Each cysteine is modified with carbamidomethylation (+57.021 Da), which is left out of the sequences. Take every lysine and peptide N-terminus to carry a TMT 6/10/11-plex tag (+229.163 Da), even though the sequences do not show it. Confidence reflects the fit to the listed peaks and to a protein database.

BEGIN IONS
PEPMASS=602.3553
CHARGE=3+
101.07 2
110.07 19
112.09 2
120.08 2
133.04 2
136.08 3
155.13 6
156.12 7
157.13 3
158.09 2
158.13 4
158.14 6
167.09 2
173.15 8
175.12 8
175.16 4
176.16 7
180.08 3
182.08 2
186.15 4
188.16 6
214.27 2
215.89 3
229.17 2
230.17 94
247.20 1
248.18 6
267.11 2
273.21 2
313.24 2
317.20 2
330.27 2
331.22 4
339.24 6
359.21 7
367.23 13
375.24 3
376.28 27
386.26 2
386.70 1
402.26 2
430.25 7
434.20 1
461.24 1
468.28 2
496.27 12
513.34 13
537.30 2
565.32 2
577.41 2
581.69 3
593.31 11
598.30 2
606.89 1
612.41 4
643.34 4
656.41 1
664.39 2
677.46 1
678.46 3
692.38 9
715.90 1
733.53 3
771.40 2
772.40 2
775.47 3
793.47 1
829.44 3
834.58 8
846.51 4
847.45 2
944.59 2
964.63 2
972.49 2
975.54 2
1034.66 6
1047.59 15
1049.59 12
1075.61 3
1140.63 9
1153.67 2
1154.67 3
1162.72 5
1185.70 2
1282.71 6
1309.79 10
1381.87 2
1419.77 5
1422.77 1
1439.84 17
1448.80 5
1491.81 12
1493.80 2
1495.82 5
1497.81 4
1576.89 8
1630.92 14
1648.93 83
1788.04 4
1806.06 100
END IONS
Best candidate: HEFQAETKK
Reliability: secure
Mods: only the fixed ones
Mass error: -0.6 ppm
Share of listed intensity explained: 29%
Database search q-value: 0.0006
From protein: Heat shock protein 75 kDa, mitochondrial (TRAP1, Q12931)
Residues: 88-96
Observed mass: 1804.044 Da
Order taken from the database: A5-E6
Assigned peaks:
101.07,Imm-Q
110.07,Imm-H
120.08,Imm-F
230.17,cleaved tag
339.24,a1
367.23,b1
376.28,y1
468.28,a2
496.27,b2
643.34,b3
733.53,y2
771.40,b4
834.58,y3
1034.66,y5
1162.72,y6
1309.79,y7

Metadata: This sample is of Homo sapiens origin. Digest: trypsin. Instrument for these spectra: Q Exactive HF-X. Fragment peaks have been charge-reduced to 1+ wherever their charge could be determined.